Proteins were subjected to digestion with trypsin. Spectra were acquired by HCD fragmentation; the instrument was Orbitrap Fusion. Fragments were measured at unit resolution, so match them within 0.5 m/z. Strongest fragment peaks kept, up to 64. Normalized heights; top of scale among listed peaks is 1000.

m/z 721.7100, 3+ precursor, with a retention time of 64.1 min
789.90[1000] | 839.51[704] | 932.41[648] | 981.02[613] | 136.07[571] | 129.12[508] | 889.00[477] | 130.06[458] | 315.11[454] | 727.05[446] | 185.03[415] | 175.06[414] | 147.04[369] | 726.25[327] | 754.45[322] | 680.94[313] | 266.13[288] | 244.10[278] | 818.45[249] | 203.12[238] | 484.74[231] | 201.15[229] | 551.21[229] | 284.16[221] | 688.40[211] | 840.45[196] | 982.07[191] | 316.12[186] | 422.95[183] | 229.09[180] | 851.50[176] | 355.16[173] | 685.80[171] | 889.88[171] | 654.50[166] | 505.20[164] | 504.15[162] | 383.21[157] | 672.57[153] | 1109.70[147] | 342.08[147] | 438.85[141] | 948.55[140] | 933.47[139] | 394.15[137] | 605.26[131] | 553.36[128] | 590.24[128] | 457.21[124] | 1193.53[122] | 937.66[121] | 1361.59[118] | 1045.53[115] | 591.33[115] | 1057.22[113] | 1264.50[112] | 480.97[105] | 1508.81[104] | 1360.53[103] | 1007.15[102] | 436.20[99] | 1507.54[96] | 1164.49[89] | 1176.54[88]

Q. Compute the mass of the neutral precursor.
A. Result 2162.108 Da; calc: (m/z − 1.00728) × 3.

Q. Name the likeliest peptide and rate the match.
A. TTPSVVAFSSEGERLVGMPAK (0.99)

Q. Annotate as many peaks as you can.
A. y1-H2O 129.12, y1 147.04, a2 175.06, b2-H2O 185.03, y2-NH3 201.15, b2 203.12, y3 315.11, y8 2+ 436.20, y19 3+ 654.50, y13 2+ 680.94, y14 2+ 754.45, y15 2+ 789.90, y16 2+ 839.51, y17 2+ 889.00, y18 2+ 932.41, y19 2+ 981.02, y13 1360.53, y14 1507.54

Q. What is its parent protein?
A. Stress-70 protein, mitochondrial (hspa9.S, Q7ZX34), residues 80 to 100; the same sequence is also encoded elsewhere (other genes: 2).

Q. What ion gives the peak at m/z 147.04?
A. The peak at m/z 147.04 is the ion y1, which here means the last residue (K), charge 1+.